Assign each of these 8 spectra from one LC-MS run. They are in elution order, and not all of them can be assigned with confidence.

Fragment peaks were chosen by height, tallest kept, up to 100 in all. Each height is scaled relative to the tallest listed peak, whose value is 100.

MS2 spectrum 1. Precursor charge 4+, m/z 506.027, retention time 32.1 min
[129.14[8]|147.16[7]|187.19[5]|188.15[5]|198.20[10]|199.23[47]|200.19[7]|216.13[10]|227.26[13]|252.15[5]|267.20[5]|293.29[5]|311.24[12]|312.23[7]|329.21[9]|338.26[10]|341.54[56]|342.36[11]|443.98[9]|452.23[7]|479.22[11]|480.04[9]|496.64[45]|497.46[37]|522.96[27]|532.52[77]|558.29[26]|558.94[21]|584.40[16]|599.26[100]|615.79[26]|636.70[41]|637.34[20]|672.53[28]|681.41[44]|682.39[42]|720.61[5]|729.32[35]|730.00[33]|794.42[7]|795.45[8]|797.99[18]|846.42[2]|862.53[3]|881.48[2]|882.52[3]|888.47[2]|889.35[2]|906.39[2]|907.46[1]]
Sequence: unknown

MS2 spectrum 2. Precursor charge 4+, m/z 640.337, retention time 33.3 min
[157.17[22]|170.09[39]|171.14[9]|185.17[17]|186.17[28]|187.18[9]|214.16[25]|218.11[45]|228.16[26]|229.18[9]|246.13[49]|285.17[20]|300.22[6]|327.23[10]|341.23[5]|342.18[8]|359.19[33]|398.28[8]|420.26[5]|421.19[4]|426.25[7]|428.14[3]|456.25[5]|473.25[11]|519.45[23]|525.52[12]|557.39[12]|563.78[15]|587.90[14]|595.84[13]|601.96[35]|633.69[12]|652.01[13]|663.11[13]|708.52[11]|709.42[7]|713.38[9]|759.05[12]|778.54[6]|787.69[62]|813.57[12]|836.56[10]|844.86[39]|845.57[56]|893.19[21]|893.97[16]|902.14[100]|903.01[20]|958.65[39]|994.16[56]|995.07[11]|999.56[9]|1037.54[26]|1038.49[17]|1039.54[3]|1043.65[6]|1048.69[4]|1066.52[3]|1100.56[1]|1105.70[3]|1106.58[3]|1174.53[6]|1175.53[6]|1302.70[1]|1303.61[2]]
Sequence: NMINVALNN[+0.9840]GTLQHPVKGVHTGSR
Reliability: 90%
Also possible: NMINVALN[+0.9840]NGTLQHPVKGVHTGSR [5%]
Elemental formula: C108H180N36O34S; Share of listed intensity explained: 67%
What each peak is (top candidate): y1-H2O at 157.17 | a2 at 218.11 | b2-H2O at 228.16 | b2 at 246.13 | b3-H2O at 341.23 | b3-NH3 at 342.18 | b3 at 359.19 | y4 at 420.26 | b4-NH3 at 456.25 | b4 at 473.25 | y10++ or y15-H2O+++ at 519.45 | y15+++ at 525.52 | y5 at 557.39 | y16+++ at 563.78 | y11++ at 587.90 | y17+++ at 601.96 | y12++ at 652.01 | y19+++ at 663.11 | y13++ at 708.52 | y7 at 713.38 | y14++ at 759.05 | y15-H2O++ at 778.54 | y15++ at 787.69 | y16++ at 844.86 | y17-H2O++ at 893.19 | y17++ at 902.14 | y18++ at 958.65 | y19++ at 994.16 | y10 at 1037.54 | y10 13C at 1038.49 | y20++ at 1043.65 | y11 at 1174.53 | y11 13C at 1175.53 | y12 at 1302.70

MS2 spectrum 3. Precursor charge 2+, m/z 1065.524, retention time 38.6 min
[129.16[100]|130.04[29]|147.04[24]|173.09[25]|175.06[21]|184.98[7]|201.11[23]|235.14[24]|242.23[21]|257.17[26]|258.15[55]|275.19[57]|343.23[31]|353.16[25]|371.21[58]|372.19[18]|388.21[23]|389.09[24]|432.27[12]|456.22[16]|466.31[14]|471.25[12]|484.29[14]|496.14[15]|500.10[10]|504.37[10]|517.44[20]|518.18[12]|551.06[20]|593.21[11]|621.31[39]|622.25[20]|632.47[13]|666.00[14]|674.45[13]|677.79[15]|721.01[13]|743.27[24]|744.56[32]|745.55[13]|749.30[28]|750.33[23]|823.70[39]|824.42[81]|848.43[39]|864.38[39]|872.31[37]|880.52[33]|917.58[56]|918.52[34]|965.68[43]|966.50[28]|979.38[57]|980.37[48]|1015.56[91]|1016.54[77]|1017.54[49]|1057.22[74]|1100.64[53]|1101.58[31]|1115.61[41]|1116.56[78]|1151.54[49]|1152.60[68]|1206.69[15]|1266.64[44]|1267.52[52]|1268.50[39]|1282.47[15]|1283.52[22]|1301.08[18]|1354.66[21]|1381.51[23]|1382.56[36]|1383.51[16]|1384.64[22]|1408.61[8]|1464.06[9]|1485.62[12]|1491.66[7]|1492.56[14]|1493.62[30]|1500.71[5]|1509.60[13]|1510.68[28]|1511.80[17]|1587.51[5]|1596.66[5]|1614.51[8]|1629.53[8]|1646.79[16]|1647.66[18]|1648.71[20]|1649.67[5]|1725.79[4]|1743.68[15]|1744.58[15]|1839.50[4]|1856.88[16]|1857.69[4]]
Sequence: SIGLIHQDN[+0.9840]STDAMEEIKK
Reliability: 99%
Also possible: -
Elemental formula: C89H148N24O34S; Share of listed intensity explained: 38%
What each peak is: y1-H2O at 129.16 | y1 at 147.04 | a2 at 173.09 | b2 at 201.11 | y2-H2O at 257.17 | b3 at 258.15 | y2 at 275.19 | a4 at 343.23 | b4-H2O at 353.16 | b4 at 371.21 | b4 13C at 372.19 | y3 at 388.21 | a5 at 456.22 | b5-H2O at 466.31 | b5 at 484.29 | y4 at 517.44 | b6 at 621.31 | b6 13C at 622.25 | b7 at 749.30 | y7 at 848.43 | b8 at 864.38 | y15++ at 880.52 | y17++ at 965.68 | b9 at 979.38 | y10 at 1151.54 | y11 at 1266.64 | b12 at 1282.47 | y12 at 1381.51 | y13-H2O at 1491.66 | y13-NH3 at 1492.56 | y13 at 1509.60 | b15-NH3 at 1596.66 | y14 at 1646.79 | y14 13C at 1647.66 | b16-NH3 at 1725.79

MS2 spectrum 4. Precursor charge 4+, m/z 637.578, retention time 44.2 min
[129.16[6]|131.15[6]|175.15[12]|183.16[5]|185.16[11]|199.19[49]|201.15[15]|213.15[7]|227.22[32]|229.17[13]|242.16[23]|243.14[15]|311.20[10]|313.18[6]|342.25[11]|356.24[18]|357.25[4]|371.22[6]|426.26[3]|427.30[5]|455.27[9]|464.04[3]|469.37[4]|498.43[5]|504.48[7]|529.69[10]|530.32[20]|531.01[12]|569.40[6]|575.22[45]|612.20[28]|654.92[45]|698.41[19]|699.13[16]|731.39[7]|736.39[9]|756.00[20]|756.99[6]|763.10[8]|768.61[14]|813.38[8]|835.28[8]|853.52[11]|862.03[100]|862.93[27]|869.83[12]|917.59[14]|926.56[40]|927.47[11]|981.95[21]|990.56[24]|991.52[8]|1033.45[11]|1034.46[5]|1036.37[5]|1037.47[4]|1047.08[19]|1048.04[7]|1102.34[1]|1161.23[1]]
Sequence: ILEVLQEPDNHHVSAEDLYK[+42.0106]R
Reliability: 70%
Also possible: -
What each peak is: y1 at 175.15 | a2 at 199.19 | b2 at 227.22 | y4++ at 311.20 | b3 at 356.24 | b3 13C at 357.25 | a4 at 427.30 | b4 at 455.27 | y12+++ at 504.48 | y14+++ at 575.22 | y16-H2O+++ at 654.92 | y11++ at 699.13 | y18+++ at 731.39 | y5 at 736.39 | y12++ at 756.00 | b13++ at 763.10 | y13++ at 813.38 | y14++ at 862.03 | y15-H2O++ at 917.59 | y15++ at 926.56 | y16++ at 990.56 | y17++ at 1047.08

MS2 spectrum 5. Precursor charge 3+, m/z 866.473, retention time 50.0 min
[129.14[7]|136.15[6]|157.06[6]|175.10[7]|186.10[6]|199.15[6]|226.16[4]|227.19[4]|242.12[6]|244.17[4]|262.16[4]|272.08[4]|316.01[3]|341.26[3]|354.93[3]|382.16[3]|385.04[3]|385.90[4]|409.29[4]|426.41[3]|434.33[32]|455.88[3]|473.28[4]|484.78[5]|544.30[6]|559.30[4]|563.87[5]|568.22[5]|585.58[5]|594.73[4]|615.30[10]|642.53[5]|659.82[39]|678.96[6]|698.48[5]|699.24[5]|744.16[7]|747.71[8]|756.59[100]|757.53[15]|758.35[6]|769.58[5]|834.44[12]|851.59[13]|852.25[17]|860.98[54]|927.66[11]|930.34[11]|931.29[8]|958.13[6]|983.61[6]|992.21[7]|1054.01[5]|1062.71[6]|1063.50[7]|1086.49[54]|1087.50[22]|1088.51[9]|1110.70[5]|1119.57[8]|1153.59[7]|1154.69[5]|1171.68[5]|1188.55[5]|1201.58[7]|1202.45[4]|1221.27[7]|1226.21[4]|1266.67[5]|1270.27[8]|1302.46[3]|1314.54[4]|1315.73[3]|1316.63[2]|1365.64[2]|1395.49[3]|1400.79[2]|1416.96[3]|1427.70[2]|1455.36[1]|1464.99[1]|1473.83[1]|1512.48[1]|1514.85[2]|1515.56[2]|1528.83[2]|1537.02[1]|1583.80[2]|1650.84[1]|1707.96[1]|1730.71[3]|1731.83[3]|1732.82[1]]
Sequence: none found

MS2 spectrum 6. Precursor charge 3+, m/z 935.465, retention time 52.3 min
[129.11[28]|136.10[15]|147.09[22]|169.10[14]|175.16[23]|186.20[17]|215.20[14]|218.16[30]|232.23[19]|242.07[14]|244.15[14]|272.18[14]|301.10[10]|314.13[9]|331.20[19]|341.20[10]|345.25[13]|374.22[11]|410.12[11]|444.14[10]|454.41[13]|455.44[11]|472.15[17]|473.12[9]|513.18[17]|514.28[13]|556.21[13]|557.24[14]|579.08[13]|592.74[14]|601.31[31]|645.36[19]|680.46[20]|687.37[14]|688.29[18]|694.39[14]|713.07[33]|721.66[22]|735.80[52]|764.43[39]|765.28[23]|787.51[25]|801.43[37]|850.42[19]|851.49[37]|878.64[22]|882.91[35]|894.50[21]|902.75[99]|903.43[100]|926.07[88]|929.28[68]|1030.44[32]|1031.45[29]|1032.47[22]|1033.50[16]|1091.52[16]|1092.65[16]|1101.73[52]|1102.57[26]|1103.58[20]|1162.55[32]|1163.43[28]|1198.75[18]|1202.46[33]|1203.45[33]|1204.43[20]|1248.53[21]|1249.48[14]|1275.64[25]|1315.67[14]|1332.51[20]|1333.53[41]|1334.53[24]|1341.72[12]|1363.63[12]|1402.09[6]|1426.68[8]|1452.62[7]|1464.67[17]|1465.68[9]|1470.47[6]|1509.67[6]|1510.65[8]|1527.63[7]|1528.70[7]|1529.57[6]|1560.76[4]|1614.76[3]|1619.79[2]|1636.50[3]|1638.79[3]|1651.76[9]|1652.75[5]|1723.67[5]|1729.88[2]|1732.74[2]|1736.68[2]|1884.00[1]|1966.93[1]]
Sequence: EITREYEAVAIGHMTAGGTVDEPISR via the M+2 peak
Reliability: 90%
Also possible: -
Elemental formula: C119H192N34O42S; Share of listed intensity explained: 35%
What each peak is: imm. Y at 136.10 | y1 at 175.16 | a2 at 215.20 | y2-H2O at 244.15 | y5++ at 301.10 | y4 at 472.15 | y5 at 601.31 | y14++ or b13++ at 735.80 | y15++ at 764.43 | b15++ at 851.49 | b7-H2O at 903.43 | y10 at 1030.44 | b9 at 1091.52 | b21++ or y11 at 1101.73 | b10 at 1162.55 | b10 13C at 1163.43 | y12 at 1202.46 | b11 at 1275.64 | b12-NH3 or y13-H2O at 1315.67 | b12 at 1332.51 | y13 at 1333.53 | y13 13C at 1334.53 | y14 at 1470.47 | y15-H2O at 1509.67 | y15-NH3 at 1510.65 | y15 at 1527.63 | y15 13C at 1528.70

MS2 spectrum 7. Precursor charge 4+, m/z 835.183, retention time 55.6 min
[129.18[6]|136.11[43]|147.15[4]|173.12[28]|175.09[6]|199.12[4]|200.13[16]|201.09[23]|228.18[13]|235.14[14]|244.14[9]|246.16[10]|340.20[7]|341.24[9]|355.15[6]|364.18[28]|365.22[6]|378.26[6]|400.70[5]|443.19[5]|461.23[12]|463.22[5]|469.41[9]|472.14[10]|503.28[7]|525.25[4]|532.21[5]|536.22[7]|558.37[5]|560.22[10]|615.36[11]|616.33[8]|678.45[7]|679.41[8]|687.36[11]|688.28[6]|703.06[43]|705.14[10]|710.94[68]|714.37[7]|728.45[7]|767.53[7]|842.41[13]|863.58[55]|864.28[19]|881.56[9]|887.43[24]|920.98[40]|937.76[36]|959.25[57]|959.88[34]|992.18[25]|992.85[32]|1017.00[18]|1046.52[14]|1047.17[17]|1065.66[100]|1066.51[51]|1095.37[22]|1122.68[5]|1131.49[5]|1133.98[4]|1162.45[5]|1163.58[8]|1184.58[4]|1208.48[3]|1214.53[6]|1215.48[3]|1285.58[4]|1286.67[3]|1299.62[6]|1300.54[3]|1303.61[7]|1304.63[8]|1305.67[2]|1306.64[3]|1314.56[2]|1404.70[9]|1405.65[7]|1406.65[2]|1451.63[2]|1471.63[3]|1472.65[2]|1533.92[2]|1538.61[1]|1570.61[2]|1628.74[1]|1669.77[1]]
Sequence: SLYVDTAPM[+15.9949]RGQIQDIEPEQIHLAIKEAR
Reliability: 75%
Also possible: -
What each peak is: imm. Y at 136.11 | a2 at 173.12 | y1 at 175.09 | b2 at 201.09 | y2-H2O at 228.18 | y2 at 246.16 | b3 at 364.18 | b3 13C at 365.22 | y7++ at 400.70 | b4 at 463.22 | y8++ at 469.41 | y4 at 503.28 | b5-H2O at 560.22 | b6 at 679.41 | y6 at 687.36 | y6 13C at 688.28 | y12++ at 703.06 | y13++ at 767.53 | y22+++ at 863.58 | y15++ at 881.56 | y23+++ at 887.43 | y24+++ at 920.98 | y8 at 937.76 | y26+++ at 992.18 | y27+++ at 1046.52 | y18++ at 1065.66 | y20-H2O++ at 1163.58 | y12 at 1404.70 | y12 13C at 1405.65 | y13 at 1533.92

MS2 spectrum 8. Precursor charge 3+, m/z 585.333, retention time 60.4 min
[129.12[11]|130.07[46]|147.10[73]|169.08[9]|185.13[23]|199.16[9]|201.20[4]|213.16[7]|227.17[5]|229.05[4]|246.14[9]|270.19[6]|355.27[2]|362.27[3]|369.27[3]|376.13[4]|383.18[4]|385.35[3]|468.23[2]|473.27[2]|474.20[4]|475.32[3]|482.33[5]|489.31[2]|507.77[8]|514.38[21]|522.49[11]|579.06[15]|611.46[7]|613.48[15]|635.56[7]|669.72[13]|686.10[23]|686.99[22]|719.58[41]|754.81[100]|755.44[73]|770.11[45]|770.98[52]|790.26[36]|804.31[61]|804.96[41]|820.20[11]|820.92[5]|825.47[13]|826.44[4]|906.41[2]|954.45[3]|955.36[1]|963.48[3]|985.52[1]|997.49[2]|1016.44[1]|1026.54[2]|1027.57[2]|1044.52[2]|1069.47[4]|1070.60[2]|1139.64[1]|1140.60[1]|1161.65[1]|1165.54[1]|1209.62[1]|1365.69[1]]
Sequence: VIRLEVN[+0.9840]EDRIVAVQ
Reliability: 99%
Also possible: -
Elemental formula: C76H132N22O25; Share of listed intensity explained: 51%
What each peak is: y1-H2O at 129.12 | y1-NH3 at 130.07 | y1 at 147.10 | a2 or b3++ at 185.13 | b2 at 213.16 | y2-NH3 at 229.05 | y2 at 246.14 | b3 at 369.27 | b4 at 482.33 | y9++ at 522.49 | b5 at 611.46 | b10++ at 613.48 | b11++ at 669.72 | b12++ at 719.58 | b13++ at 754.81 | b14++ at 804.31 | b7 at 825.47 | b7 13C at 826.44 | b8 at 954.45 | b8 13C at 955.36 | y9 at 1044.52 | b9 at 1069.47 | b9 13C at 1070.60

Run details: Cleaved with trypsin. The fragmentation method was HCD, and the measurements were made on Orbitrap Fusion. Fragments were measured at unit resolution, so match them within 0.5 m/z.